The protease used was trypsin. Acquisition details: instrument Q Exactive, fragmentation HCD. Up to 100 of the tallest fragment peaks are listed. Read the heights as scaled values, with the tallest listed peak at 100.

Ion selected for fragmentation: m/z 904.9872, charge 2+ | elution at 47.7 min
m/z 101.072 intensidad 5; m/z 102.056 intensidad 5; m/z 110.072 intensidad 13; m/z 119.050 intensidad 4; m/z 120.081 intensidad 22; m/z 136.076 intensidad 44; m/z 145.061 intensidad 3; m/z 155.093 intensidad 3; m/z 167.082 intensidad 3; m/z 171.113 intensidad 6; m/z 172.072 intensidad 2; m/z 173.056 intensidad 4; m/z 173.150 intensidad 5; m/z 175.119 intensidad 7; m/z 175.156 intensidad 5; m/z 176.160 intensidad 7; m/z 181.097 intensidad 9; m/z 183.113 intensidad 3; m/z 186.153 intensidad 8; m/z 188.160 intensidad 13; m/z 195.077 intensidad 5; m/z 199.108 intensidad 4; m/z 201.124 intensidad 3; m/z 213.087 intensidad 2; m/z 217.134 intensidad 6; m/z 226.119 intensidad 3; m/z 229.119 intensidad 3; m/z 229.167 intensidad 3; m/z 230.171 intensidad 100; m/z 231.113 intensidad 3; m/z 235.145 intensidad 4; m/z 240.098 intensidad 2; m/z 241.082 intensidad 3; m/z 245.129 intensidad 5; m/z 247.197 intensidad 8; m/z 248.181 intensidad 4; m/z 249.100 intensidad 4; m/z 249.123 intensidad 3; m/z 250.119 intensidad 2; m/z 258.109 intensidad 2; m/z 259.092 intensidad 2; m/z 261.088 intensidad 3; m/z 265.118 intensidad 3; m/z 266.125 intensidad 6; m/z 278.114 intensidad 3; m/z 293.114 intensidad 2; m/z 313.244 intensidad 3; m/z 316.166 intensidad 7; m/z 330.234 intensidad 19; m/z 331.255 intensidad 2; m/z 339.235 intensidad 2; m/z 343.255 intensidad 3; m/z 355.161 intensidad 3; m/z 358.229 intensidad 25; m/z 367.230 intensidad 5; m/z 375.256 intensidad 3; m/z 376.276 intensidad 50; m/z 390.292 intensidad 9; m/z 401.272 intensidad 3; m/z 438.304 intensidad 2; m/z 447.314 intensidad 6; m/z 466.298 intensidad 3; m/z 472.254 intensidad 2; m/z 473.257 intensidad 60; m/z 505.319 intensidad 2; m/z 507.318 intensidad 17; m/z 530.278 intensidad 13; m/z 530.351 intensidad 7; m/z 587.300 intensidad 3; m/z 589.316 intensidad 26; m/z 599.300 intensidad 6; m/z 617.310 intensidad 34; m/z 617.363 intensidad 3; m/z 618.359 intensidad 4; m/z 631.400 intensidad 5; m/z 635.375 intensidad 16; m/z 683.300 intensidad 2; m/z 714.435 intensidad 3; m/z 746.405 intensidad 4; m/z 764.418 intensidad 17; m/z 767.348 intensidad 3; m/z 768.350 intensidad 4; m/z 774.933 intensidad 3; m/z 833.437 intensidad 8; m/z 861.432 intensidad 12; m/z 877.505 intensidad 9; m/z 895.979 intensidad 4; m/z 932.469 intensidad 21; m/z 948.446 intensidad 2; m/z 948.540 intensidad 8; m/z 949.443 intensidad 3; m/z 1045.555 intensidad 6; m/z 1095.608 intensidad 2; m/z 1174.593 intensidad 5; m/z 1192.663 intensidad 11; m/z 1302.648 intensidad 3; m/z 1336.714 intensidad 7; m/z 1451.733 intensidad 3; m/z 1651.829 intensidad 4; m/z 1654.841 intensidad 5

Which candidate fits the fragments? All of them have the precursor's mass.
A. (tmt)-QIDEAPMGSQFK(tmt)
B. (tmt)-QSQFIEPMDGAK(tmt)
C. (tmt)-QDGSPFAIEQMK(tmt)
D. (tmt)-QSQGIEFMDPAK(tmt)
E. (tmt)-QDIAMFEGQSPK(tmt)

Which one? C, (tmt)-QDGSPFAIEQMK(tmt). Matched b and y fragment ions: 3 for A, 4 for B, 19 for C, 4 for D and 5 for E.

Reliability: 99%
Assigned peaks: {"y1": 376.276, "y2": 507.318, "y3": 635.375, "y4": 764.418, "y5": 877.505, "y6": 948.540, "y7": 1095.608, "y8": 1192.663, "y10": 1336.714, "y11": 1451.733, "b1": 358.229, "b2": 473.257, "b3": 530.278, "b4": 617.310, "b6": 861.432, "b7": 932.469, "b8": 1045.555, "b9": 1174.593, "b10": 1302.648, "y3-18": 617.363, "y4-18": 746.405, "b4-18": 599.300, "a1": 330.234, "a4": 589.316, "a6": 833.437, "prec-18^2": 895.979, "int(GS)": 145.061, "int(DG)": 173.056, "int(PF-28)": 217.134, "int(EQ-18)": 240.098, "int(PF)": 245.129, "int(EQ)": 258.109, "int(PFA)": 316.166, "Imm-Q": 101.072, "Imm-E": 102.056, "Imm-F": 120.081, "whole tag": 230.171}